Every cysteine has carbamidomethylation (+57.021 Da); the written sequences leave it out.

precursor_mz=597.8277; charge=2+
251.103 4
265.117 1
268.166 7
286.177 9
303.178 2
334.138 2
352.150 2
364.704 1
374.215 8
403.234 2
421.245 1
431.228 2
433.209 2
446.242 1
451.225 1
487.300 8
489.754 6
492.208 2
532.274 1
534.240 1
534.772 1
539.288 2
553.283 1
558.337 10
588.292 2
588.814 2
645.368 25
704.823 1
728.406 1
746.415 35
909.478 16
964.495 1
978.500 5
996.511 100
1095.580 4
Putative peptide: VVSYTSAIAQR
Confidence in the match: near certain
Also possible: n/a
Modified residues: none | Formula: C52H87N15O17 | Share of listed intensity explained: 93% | Bonds covered: 9 of 10 | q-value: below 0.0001 | Observed mass: 1193.641 Da
Explained peaks: 303.178: y2, 374.215: y3, 487.300: y4, 558.337: y5, 645.368: y6, 746.415: y7, 909.478: y8, 996.511: y9, 1095.580: y10, 286.177: b3, 728.406: y7-18, 364.704: y7-18^2, 446.242: y8-18^2, 978.500: y9-18, 489.754: y9-18^2, 539.288: y10-18^2, 268.166: b3-18, 431.228: b4-18, 532.274: b5-18, 251.103: internal SY, 265.117: internal YT, 334.138: internal SYT-18, 352.150: internal SYT

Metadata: The biological source of the sample is Myxococcus xanthus DK 1622. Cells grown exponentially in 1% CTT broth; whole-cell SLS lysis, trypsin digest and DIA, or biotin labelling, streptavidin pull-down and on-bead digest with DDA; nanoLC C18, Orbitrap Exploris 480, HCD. Experimental condition: strain: DK1622 background; material: cells. The proteins had been digested by trypsin. These are HCD spectra acquired on Orbitrap Exploris 480.